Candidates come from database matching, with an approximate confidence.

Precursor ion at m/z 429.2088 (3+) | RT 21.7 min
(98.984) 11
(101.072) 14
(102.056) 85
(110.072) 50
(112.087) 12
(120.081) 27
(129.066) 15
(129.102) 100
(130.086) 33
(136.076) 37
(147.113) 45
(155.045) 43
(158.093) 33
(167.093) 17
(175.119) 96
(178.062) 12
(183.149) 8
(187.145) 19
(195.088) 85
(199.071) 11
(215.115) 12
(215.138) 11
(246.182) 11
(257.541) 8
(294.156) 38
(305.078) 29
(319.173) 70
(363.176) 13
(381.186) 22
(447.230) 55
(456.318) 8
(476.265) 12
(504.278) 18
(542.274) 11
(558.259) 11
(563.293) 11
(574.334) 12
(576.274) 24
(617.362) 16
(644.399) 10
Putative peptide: GHVSLSEEQGSR
Confidence in the match: 0.99
PTMs: none
Molecular formula: C51H84N18O21
Calculated monoisotopic mass: 1284.6058 Da
Precursor error: -1.0 ppm
Cleavages seen: 7 of 11
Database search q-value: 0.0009
Measured neutral mass: 1284.605 Da
Residues whose order the peaks leave open: G1-H2, L5-E7, G10-S11
Fragment ions:
(98.984) 11 <unassigned>
(101.072) 14 <Imm-Q>
(102.056) 85 <Imm-E>
(110.072) 50 <Imm-H>
(112.087) 12 <Imm-R-NH3>
(120.081) 27 <unassigned>
(129.066) 15 <unassigned>
(129.102) 100 <unassigned>
(130.086) 33 <unassigned>
(136.076) 37 <unassigned>
(147.113) 45 <unassigned>
(155.045) 43 <unassigned>
(158.093) 33 <y1-NH3>
(167.093) 17 <a2>
(175.119) 96 <y1>
(178.062) 12 <unassigned>
(183.149) 8 <unassigned>
(187.145) 19 <unassigned>
(195.088) 85 <b2>
(199.071) 11 <unassigned>
(215.115) 12 <y4-H2O++>
(215.138) 11 <unassigned>
(246.182) 11 <unassigned>
(257.541) 8 <unassigned>
(294.156) 38 <b3>
(305.078) 29 <unassigned>
(319.173) 70 <y3>
(363.176) 13 <b4-H2O>
(381.186) 22 <b4>
(447.230) 55 <y4>
(456.318) 8 <unassigned>
(476.265) 12 <b5-H2O>
(504.278) 18 <unassigned>
(542.274) 11 <unassigned>
(558.259) 11 <y5-H2O>
(563.293) 11 <b6-H2O>
(574.334) 12 <unassigned>
(576.274) 24 <y5>
(617.362) 16 <unassigned>
(644.399) 10 <unassigned>

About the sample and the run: The biological material was derived from Arabidopsis thaliana. Conditions of this sample: strain: Col-0; material: roots; treatment: naphthyl acetic acid; dose: 5 µM; time: 3 days after treatment (17 days growth); medium: 0.3x Murashige and Skoog, 1% sucrose, liquid; extract: anti-GFP co-immunoprecipitation of crosslinked microsomes. Cleavage enzyme: trypsin. The instrument in this experiment was Q Exactive.